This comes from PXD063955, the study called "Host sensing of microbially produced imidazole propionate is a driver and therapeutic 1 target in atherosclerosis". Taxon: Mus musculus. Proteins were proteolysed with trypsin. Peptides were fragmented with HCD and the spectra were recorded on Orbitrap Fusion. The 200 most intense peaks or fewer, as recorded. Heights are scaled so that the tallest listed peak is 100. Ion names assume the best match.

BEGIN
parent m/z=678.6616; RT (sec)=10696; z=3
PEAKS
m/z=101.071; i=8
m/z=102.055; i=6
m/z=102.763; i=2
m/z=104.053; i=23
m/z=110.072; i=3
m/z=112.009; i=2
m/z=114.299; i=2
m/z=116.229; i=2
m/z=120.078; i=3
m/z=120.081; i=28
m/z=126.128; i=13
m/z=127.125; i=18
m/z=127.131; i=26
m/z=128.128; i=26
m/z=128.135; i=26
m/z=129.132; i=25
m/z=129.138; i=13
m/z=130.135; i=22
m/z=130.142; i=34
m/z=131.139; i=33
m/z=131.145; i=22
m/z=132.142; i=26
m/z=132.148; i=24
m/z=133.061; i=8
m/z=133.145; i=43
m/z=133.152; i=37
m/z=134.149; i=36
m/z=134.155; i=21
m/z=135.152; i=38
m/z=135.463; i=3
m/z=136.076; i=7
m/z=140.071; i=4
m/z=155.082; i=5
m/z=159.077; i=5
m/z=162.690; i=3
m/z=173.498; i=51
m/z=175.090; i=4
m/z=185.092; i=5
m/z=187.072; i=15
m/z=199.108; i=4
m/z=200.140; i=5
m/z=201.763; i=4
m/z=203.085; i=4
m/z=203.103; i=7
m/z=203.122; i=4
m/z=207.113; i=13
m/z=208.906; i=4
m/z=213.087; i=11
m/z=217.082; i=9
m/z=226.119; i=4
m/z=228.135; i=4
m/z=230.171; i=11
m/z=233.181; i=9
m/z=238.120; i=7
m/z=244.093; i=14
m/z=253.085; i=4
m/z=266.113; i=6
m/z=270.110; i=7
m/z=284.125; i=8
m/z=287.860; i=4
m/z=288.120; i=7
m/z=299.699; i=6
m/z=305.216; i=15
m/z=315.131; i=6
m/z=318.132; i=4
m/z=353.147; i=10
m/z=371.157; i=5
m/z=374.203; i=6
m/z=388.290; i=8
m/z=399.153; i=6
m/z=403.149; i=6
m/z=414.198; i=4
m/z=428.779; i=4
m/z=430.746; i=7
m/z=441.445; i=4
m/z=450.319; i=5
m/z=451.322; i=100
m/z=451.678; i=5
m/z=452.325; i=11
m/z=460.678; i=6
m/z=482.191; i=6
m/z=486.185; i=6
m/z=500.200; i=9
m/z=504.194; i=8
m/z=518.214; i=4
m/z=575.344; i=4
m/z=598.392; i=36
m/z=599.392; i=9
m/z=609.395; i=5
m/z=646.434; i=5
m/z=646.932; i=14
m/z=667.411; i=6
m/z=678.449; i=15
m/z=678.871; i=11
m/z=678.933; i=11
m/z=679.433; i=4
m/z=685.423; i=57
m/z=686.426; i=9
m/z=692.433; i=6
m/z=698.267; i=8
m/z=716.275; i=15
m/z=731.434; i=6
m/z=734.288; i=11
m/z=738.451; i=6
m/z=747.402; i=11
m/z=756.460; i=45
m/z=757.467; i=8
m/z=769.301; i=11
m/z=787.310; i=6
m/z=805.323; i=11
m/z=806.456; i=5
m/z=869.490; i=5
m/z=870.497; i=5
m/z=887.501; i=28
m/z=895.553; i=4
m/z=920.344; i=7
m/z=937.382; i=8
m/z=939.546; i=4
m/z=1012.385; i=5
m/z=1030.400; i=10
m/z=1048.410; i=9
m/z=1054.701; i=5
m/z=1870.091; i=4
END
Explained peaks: 451.322 [y1], 598.392 [y2], 299.699 [y2^2], 685.423 [y3], 756.460 [y4], 887.501 [y5], 518.214 [b5], 734.288 [b7], 805.323 [b8], 920.344 [b9], 1048.410 [b10], 667.411 [y3-H2O], 738.451 [y4-H2O], 869.490 [y5-H2O], 213.087 [b2-H2O], 284.125 [b3-H2O], 399.153 [b4-H2O], 500.200 [b5-H2O], 716.275 [b7-H2O], 787.310 [b8-H2O], 1030.400 [b10-H2O], 102.055 [a1], 203.103 [a2], 159.077 [internal-AS], 175.090 [internal-MA-CO], 187.072 [internal-AD], 200.140 [internal-QV-CO], 203.085 [internal-MA], 217.082 [internal-DT], 228.135 [internal-QV], 244.093 [internal-DQ], 270.110 [internal-TAD-H2O], 288.120 [internal-TAD], 315.131 [internal-ADQ], 318.132 [internal-TDT], 403.149 [internal-ADTD], 414.198 [internal-ADQV], 101.071 [immonium Q], 104.053 [immonium M], 120.081 [immonium F], 305.216 [whole tag], 126.128 [reporter ion], 127.125 [reporter ion], 127.131 [reporter ion], 128.128 [reporter ion], 128.135 [reporter ion], 129.132 [reporter ion], 129.138 [reporter ion], 130.135 [reporter ion], 130.142 [reporter ion], 131.139 [reporter ion], 131.145 [reporter ion], 132.142 [reporter ion], 132.148 [reporter ion], 133.145 [reporter ion], 133.152 [reporter ion], 134.149 [reporter ion], 134.155 [reporter ion], 135.152 [reporter ion], 452.325 [y1 M+1], 599.392 [y2 M+1], 686.426 [y3 M+1], 757.467 [y4 M+1], 870.497 [y5-H2O M+1]
Proposed sequence: ETADTDTADQVMASFK[+304.2071] [near certain, 99%]
Formula: C79[13C]7H137N19[15N]2O33S | Error: +2.2 ppm | Matched intensity: 73% | Cleavages seen: 10 of 15 | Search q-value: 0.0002 | Precursor neutral mass: 2032.963 Da